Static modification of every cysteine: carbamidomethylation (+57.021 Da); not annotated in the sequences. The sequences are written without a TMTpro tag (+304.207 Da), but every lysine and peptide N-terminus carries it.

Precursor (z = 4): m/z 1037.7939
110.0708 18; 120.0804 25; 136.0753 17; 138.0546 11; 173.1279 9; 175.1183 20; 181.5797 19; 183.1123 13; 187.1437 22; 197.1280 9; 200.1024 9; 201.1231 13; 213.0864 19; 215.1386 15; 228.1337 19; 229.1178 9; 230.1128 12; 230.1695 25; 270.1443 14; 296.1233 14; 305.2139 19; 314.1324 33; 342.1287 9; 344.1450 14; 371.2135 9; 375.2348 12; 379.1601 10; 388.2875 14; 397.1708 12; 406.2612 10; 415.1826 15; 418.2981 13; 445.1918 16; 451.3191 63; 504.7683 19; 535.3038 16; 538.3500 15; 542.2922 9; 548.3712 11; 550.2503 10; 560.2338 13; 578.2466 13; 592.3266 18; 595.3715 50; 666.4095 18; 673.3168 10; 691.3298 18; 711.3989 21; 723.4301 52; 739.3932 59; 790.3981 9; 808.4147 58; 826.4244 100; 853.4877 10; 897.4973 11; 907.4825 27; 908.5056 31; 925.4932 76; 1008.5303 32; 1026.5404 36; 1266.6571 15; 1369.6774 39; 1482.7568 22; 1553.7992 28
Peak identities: 120.0804 = immonium F; 136.0753 = immonium Y; 173.1279 = VT-CO internal; 183.1123 = VT-H2O internal; 187.1437 = TL-CO internal; 197.1280 = TL-H2O internal; 200.1024 = QA internal; 201.1231 = VT internal; 213.0864 = PD internal; 215.1386 = TL internal; 228.1337 = VQ internal; 229.1178 = LD internal; 230.1128 = TQ internal; 296.1233 = PDT-H2O internal; 305.2139 = cleaved tag; 314.1324 = PDT internal; 344.1450 = LDD internal; 406.2612 = b1; 415.1826 = DDLA internal; 445.1918 = TLDD internal; 451.3191 = y1; 535.3038 = b2; 538.3500 = y2; 578.2466 = PDTTY internal; 592.3266 = b3; 595.3715 = y3; 666.4095 = y4; 691.3298 = PDTTYL internal; 711.3989 = a4; 723.4301 = y5; 739.3932 = b4; 808.4147 = b5-H2O; 826.4244 = b5; 897.4973 = a6; 907.4825 = b6-H2O; 908.5056 = y7; 925.4932 = b6; 1008.5303 = b7-H2O; 1026.5404 = b7; 1266.6571 = y10; 1369.6774 = b10; 1482.7568 = b11; 1553.7992 = b12
Peptide: TEGFSVTLDDLAPDTTYLVQVQALTQEGQGAGSK
Conf.: high
Calculated monoisotopic mass: 4147.1458 Da | Precursor error: +0.2 ppm | Explained intensity: 80% | Cleavages seen: 17 of 33 | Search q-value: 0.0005 | Protein's organism: Mus musculus

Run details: Derived from Mus musculus. The sample: material: chondrocytes; extract: total protein (unenriched); fraction: 03. Proteins were digested with trypsin. MS instrument: Orbitrap Fusion Lumos.